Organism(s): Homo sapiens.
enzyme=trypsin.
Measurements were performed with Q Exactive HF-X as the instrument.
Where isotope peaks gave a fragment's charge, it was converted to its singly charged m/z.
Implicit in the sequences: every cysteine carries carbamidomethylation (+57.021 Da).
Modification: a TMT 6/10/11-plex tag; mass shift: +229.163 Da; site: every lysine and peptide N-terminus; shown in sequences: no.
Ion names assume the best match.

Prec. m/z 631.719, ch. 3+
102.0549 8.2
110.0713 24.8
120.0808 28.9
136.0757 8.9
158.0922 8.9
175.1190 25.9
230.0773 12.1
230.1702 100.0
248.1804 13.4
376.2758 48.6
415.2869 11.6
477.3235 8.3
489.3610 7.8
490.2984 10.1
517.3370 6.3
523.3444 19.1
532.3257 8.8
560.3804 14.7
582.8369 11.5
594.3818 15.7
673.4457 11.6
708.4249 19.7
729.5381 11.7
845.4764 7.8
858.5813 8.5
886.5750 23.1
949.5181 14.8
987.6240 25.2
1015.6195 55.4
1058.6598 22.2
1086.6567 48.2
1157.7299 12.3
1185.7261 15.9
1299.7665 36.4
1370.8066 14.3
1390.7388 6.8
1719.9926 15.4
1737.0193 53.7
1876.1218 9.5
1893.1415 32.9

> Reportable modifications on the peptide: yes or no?
No.

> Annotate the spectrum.
376.2758 y1, 523.3444 y2, 594.3818 y3, 708.4249 y4, 886.5750 b4, 1015.6195 b5, 1086.6567 b6, 1185.7261 b7, 1299.7665 b8, 1370.8066 b9, 729.5381 a3, 858.5813 a4, 987.6240 a5, 1058.6598 a6, 1157.7299 a7, 1893.1415 precursor, 102.0549 imm(E), 120.0808 imm(F), 230.1702 intact tag

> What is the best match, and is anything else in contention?
- GKIEEAVNAFK, very high, 99%